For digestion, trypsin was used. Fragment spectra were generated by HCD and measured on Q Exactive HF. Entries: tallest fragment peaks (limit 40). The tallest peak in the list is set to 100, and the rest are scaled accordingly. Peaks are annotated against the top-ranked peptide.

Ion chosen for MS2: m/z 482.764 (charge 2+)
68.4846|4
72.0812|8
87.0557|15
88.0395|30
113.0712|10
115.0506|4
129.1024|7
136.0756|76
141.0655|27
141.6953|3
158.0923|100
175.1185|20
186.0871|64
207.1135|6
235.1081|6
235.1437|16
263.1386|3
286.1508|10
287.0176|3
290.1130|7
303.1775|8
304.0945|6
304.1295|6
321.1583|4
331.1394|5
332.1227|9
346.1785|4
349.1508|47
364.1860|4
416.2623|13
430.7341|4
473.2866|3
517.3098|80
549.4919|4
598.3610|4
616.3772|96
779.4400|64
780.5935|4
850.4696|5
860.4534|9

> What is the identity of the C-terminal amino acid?
R, arginine.

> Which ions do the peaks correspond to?
- Imm-V, 72.0812
- a1, 87.0557
- Imm-Y, 136.0756
- a2, 158.0923
- y1, 175.1185
- b2, 186.0871
- int. AY-CO, 207.1135
- int. AY, 235.1081
- int. YV-CO, 235.1437
- int. YV, 263.1386
- y2-NH3, 286.1508
- y2, 303.1775
- a3, 321.1583
- b3-H2O, 331.1394
- b3-NH3, 332.1227
- int. YVT-H2O, 346.1785
- b3, 349.1508
- int. YVT, 364.1860
- y3, 416.2623
- y4, 517.3098
- y5-H2O, 598.3610
- y5, 616.3772
- y6, 779.4400
- y7, 850.4696

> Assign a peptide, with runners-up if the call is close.
NAYVTIQR - very high, 99%